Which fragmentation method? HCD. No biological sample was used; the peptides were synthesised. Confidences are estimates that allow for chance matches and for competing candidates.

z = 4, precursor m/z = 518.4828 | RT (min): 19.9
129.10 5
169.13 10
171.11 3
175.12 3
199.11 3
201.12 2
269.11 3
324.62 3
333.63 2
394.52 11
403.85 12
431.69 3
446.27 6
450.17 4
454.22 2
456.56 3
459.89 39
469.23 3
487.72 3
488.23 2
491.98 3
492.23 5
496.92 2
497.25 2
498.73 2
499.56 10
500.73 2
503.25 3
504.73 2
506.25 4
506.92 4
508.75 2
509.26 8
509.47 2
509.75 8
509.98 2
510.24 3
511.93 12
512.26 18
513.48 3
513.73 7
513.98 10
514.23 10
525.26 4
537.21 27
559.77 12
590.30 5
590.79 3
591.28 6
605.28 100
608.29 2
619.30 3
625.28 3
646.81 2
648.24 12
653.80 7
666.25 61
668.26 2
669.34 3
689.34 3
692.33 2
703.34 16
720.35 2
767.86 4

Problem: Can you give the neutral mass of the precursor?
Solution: 2069.902 Da, obtained as 4 × (m/z − 1.00728).

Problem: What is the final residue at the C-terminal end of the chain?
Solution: R (arginine).

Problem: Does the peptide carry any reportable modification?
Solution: Yes, list carbamidomethylation on C10 and carbamidomethylation on C15.

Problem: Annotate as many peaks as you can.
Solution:
175.12  y1 +R
450.17  y3 +C(cam)D
537.21  y4 +S
269.11  y4++
666.25  y5 +E
333.63  y5++
431.69  y7++ +PV
199.11  b2 +TP
525.26  b9++
605.28  b10++ +C(cam)
403.85  b10+++
653.80  b11++ +P
703.34  b12++ +V
469.23  b12+++
767.86  b13++ +E
648.24  y5-H2O
324.62  y5-H2O++
171.11  a2
513.98  parent-H2O++++
514.23  parent-NH3++++

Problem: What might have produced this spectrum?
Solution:
1. TPPHERPYAC(cam)PVESC(cam)DR, very strong

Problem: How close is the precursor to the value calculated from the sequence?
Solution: The deviation from the calculated m/z of 518.4835 is -1.3 ppm.

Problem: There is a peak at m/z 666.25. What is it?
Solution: Identity of m/z 666.25: y5 - the last 5 residues (ESCDR), charge 1+.

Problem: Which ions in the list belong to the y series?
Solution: y1, y3, y4, y5 and y7.